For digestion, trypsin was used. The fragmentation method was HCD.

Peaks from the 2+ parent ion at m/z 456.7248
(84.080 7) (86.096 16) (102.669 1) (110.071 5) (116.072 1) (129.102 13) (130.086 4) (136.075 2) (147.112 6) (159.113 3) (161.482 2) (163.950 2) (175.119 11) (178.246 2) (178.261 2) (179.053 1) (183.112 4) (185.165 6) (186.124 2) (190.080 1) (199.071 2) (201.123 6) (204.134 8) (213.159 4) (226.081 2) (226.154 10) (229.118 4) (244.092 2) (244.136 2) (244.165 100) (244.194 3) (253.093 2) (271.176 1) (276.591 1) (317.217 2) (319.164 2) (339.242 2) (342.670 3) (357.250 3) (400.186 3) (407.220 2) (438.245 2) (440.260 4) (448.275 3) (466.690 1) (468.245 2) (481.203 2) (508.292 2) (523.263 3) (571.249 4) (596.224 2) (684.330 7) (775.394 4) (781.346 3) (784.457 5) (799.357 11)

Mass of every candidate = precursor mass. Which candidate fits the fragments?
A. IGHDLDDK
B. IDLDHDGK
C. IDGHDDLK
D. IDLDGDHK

Candidate B, IDLDHDGK. Matching the b and y ions to the spectrum gives 3 for A, 9 for B, 6 for C and 7 for D.

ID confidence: firm
Peak labels:
Imm-K-NH3: 84.080
Imm-L/I: 86.096
Imm-H: 110.071
y1-H2O: 129.102
y1-NH3: 130.086
y1: 147.112
y2-H2O: 186.124
a2: 201.123
y2: 204.134
b2: 229.118
y3: 319.164
y6^2+: 342.670
y7^2+: 400.186
int DLDH: 481.203
y5: 571.249
y6: 684.330
y7-H2O: 781.346
y7: 799.357